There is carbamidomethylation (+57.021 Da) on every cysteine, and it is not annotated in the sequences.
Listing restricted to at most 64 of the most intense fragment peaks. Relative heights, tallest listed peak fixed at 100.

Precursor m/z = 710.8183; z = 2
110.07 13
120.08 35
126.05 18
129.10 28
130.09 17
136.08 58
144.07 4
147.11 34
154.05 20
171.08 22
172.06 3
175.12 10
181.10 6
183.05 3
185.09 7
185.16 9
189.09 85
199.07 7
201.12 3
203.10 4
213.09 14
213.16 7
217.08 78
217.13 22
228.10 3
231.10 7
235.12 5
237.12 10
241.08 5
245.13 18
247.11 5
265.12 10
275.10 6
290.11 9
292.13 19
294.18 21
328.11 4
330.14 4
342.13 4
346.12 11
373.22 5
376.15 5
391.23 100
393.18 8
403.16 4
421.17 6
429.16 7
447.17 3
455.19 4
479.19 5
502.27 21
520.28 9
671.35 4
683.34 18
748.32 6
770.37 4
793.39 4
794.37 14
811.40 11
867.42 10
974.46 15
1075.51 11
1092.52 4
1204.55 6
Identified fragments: 391.23: y3, 189.09: a2, 217.08: b2, 136.08: immonium Y, 120.08: immonium F, 147.11: y1, 129.10: y1-H2O, 217.13: internal PF-CO, 294.18: y2, 502.27: y4-H2O, 292.13: internal YQ, 683.34: y5, 245.13: internal PF, 130.09: y1-NH3, 974.46: y7, 794.37: y6-NH3, 213.09: internal ET-H2O, 346.12: b3, 811.40: y6, 1075.51: y8, 237.12: internal TY-CO, 265.12: internal TY, 520.28: y4, 393.18: internal TYQ, 231.10: internal ET, 429.16: b4-H2O, 199.07: b2-H2O, 1204.55: y9, 421.17: internal QYE, 373.22: y3-H2O, 247.11: internal TY-H2O, 403.16: internal QYE-H2O, 328.11: b3-H2O, 455.19: internal YQY, 793.39: y6-H2O, 203.10: internal ET-CO, 447.17: b4
Candidates, best first:
1) SEETYQYEPFK (99%)
PTMs: none
Elemental formula: C65H89N13O23
Theoretical neutral mass: 1419.6194 Da
Precursor error: +1.8 ppm
Intensity explained: 78%
Cleavages seen: 9 of 10
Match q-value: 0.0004

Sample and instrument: Organisms in this study: Spodoptera frugiperda and Trichoplusia ni. Sample details: strain: Sf21; material: cells; extract: tryptic peptides, high pH reversed-phase prefractionated; method: MaxQuant Andromeda peak list, HCD FTMS. Protease used: trypsin. Note that fragments of known charge are reported as if singly charged.